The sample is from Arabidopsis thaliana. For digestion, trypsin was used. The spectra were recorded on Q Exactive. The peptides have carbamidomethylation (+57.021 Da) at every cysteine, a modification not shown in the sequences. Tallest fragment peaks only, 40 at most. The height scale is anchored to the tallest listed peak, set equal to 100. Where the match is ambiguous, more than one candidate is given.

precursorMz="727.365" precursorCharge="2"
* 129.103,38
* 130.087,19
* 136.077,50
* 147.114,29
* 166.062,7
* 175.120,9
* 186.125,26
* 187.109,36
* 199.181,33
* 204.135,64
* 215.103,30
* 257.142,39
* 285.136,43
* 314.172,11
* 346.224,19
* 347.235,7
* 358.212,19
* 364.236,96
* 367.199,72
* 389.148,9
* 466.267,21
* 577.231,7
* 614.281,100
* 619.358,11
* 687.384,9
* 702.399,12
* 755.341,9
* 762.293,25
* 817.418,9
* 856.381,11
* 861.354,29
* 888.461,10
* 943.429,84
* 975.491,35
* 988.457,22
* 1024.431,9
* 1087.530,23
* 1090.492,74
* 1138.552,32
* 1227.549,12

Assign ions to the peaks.
  147.114 y1 +K
  204.135 y2 +G
  367.199 y3 +Y
  466.267 y4 +V
  755.341 y6 +CE
  856.381 y7 +T
  943.429 y8 +S
  1090.492 y9 +F
  1227.549 y10 +H
  614.281 y10++
  364.236 b3 +LIH
  988.457 b8
  1087.530 b9 +V
  129.103 y1-H2O
  130.087 y1-NH3
  186.125 y2-H2O
  187.109 y2-NH3
  346.224 b3-H2O
  199.181 a2
  257.142 int. HF-CO
  285.136 int. HF
  389.148 int. CEV
  136.077 imm. Y

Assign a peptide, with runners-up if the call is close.
LIHFSTCEVYGK (confidence 99%)

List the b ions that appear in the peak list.
b3, b8 and b9.

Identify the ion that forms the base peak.
The ion y10++ gives the peak at m/z 614.281; it corresponds to the last 10 residues (HFSTCEVYGK), charge 2+.

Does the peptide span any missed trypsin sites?
Zero.